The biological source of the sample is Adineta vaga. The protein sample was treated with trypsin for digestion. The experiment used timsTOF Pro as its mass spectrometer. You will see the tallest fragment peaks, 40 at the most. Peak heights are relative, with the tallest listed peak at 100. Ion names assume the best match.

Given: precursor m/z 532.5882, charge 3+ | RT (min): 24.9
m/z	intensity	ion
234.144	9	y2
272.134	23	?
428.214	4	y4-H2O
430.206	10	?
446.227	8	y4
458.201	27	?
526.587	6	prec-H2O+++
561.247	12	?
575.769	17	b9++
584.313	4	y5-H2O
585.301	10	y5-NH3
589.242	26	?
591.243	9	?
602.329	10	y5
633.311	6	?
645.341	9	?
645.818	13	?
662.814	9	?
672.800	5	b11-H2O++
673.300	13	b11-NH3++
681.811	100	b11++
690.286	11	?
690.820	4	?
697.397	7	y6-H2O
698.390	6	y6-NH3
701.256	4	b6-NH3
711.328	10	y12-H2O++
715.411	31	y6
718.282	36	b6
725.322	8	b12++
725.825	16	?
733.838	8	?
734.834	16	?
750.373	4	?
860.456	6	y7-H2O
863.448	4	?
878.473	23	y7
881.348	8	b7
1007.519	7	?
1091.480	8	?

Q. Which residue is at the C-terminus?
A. Lysine [K].

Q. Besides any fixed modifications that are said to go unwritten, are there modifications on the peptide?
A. Yes, the following: oxidation on M5.

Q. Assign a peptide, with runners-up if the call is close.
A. RNGQM[+15.9949]DYLRPDSK
Confidence in the match: strong

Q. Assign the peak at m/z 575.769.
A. The annotation at m/z 575.769 is b9++, which stands for the first 9 residues (RNGQMDYLR), charge 2+.

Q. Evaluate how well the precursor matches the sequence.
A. theoretical_mz=532.5913; error=-5.9 ppm.

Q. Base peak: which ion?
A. m/z 681.811 is b11++: the first 11 residues (RNGQMDYLRPD), charge 2+.

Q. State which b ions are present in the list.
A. b6, b7, b9, b11 and b12.